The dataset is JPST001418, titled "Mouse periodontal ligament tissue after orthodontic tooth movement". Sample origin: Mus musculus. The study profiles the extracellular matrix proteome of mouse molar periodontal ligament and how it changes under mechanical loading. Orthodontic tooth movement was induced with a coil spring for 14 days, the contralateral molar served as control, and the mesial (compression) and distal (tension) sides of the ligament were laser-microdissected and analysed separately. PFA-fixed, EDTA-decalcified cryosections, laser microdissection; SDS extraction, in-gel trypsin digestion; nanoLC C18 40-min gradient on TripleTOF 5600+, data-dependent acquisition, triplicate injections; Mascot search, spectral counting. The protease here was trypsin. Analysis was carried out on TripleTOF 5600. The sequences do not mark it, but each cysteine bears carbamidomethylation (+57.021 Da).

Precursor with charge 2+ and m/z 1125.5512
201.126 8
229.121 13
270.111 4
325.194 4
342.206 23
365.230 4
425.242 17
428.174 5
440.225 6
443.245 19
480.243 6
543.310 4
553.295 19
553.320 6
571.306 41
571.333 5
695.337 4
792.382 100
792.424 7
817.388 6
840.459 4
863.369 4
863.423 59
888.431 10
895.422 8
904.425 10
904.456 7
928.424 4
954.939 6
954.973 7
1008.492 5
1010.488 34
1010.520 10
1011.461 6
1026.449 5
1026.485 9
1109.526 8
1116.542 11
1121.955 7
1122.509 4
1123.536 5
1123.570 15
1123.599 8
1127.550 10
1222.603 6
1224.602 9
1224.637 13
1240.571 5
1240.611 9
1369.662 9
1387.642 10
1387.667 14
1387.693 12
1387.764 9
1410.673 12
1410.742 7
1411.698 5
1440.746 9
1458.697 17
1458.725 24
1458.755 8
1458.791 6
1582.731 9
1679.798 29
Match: DLLTQPGDWTLFAPTNDAFK
Certainty: near certain
Modifications: none
Explained intensity: 70%
Cleavages seen: 12 of 19
Residues the ladder does not order: D1-L2, G7-W9, T15-N16, D17-K20
Matched peaks: a2 at 201.126, b2 at 229.121, b3 at 342.206, b4-H2O at 425.242, internal PTND at 428.174, b4 at 443.245, y4 at 480.243, a5 at 543.310, b5-H2O at 553.295, b5 at 571.306, y6 at 695.337, y7 at 792.382, y8 at 863.423, y16-H2O^2 at 895.422, y16^2 at 904.425, y17^2 at 954.973, b9-H2O at 1008.492, y9 at 1010.488, b9 at 1026.485, b10-H2O at 1109.526, p-H2O^2 at 1116.542, y10 at 1123.570, b10 at 1127.550, b11-H2O at 1222.603, y11 at 1224.637, b11 at 1240.611, b12-H2O at 1369.662, b12 at 1387.693, b13 at 1458.725, y14 at 1582.731, y15 at 1679.798